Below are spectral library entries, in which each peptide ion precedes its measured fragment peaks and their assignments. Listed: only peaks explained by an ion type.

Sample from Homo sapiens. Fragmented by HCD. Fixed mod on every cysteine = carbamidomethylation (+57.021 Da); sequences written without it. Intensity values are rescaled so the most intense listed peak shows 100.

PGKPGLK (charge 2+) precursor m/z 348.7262
127.09 <7>[a2] 129.10 <93>[y1-18]
130.09 <30>[y1-17] 147.11 <26>[y1]
155.08 <31>[b2] 186.13 <27>[internal-GK]
242.19 <3>[y2-18] 260.20 <9>[y2]
265.17 <2>[b3-18] 268.17 <35>[internal-PGL]
283.18 <30>[b3] 317.22 <10>[y3]
339.72 <16>[precursor-18(2+)] 396.26 <26>[y4-18]
414.27 <100>[y4] 437.25 <3>[b5]
542.37 <11>[y5] 550.34 <12>[b6]
599.39 <81>[y6]
Est. probability: 99%

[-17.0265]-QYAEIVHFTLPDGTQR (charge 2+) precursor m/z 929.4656
102.06 <17>[imm(E)] 110.07 <40>[imm(H)]
175.12 <31>[y1] 201.09 <54>[internal-AE]
285.13 <31>[internal-HF] 346.14 <42>[b3]
461.25 <100>[y4] 475.18 <81>[b4]
588.27 <21>[b5] 673.33 <45>[y6]
786.41 <18>[y7] 824.39 <26>[b7]
887.46 <51>[y8] 1034.53 <69>[y9]
1171.59 <66>[y10] 1270.65 <18>[y11]
Est. probability: 99%

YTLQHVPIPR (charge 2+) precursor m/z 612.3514
101.07 <6>[imm(Q)] 110.07 <18>[imm(H)]
136.08 <20>[imm(Y)] 175.12 <16>[y1]
187.14 <5>[internal-TL-28] 197.13 <3>[internal-VP]
209.14 <8>[internal-HV-28] 215.14 <3>[internal-TL]
237.12 <20>[a2] 237.13 <13>[internal-HV]
242.15 <7>[internal-LQ] 247.11 <20>[b2-18]
255.15 <21>[y2-17] 265.12 <19>[b2]
266.13 <5>[internal-QH] 272.17 <22>[y2]
359.72 <9>[y6(2+)] 360.19 <13>[b3-18]
365.19 <5>[internal-QHV] 379.21 <8>[internal-LQH]
385.26 <2>[y3] 415.24 <3>[y7-17(2+)]
480.26 <3>[internal-TLQH] 480.29 <3>[y8(2+)]
482.31 <100>[y4] 506.26 <3>[b4]
530.82 <4>[y9(2+)] 581.38 <40>[y5]
615.33 <11>[a5] 643.32 <8>[b5]
714.39 <4>[a6] 718.44 <60>[y6]
742.39 <6>[b6] 829.47 <6>[y7-17]
846.50 <26>[y7] 959.58 <17>[y8]
Est. probability: 99%

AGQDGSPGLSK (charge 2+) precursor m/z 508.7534
129.07 <25>[b2] 129.10 <8>[y1-18]
130.09 <6>[y1-17] 147.11 <7>[y1]
155.08 <5>[internal-PG] 186.09 <14>[internal-GQ]
216.13 <7>[y2-18] 229.13 <3>[a3]
234.14 <32>[y2] 244.09 <12>[internal-QD]
251.16 <6>[y5(2+)] 257.12 <9>[b3]
268.17 <6>[internal-PGL] 301.11 <6>[internal-GQD]
347.23 <6>[y3] 355.12 <5>[b4-17]
355.20 <7>[internal-SPGL] 372.15 <6>[b4]
404.25 <9>[y4] 435.72 <31>[y9-18(2+)]
464.72 <4>[y10-17(2+)] 483.29 <12>[y5-18]
501.30 <100>[y5] 588.34 <11>[y6]
627.34 <8>[y7-18] 645.36 <46>[y7]
742.37 <8>[y8-18] 760.38 <57>[y8]
871.41 <9>[y9-17] 945.46 <3>[y10]
Est. probability: 99%

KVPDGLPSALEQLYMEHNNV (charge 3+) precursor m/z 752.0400
101.07 <30>[imm(Q)] 102.06 <23>[imm(E)]
110.07 <63>[imm(H)] 136.08 <78>[imm(Y)]
185.13 <19>[internal-AL] 213.09 <25>[internal-PD]
215.14 <22>[internal-LE-28] 228.17 <21>[b2]
238.12 <19>[internal-PSA-18] 240.10 <28>[internal-EQ-18]
243.13 <22>[internal-LE] 252.11 <21>[internal-HN]
256.13 <22>[internal-PSA] 258.11 <15>[internal-EQ]
267.11 <20>[internal-EH] 270.11 <38>[internal-PDG]
355.20 <46>[internal-GLPS] 369.21 <16>[internal-LPSA]
383.19 <76>[internal-PDGL] 424.24 <23>[b9-18(2+)]
480.25 <13>[b5-17] 483.23 <46>[y4]
489.78 <23>[b10(2+)] 498.26 <23>[internal-PSALE]
554.31 <38>[b11(2+)] 582.37 <14>[a6]
595.24 <15>[y5-17] 610.36 <62>[b6]
612.27 <24>[y5] 618.34 <26>[b12(2+)]
618.84 <27>[b12(2+) M+1] 626.32 <22>[internal-PSALEQ]
726.29 <21>[y6-17] 743.31 <54>[y6]
794.44 <17>[b8] 865.48 <86>[b9]
889.35 <29>[y7-17] 906.38 <100>[y7]
978.56 <48>[b10] 1019.46 <34>[y8]
1107.61 <23>[b11] 1235.66 <22>[b12]
Est. probability: 99%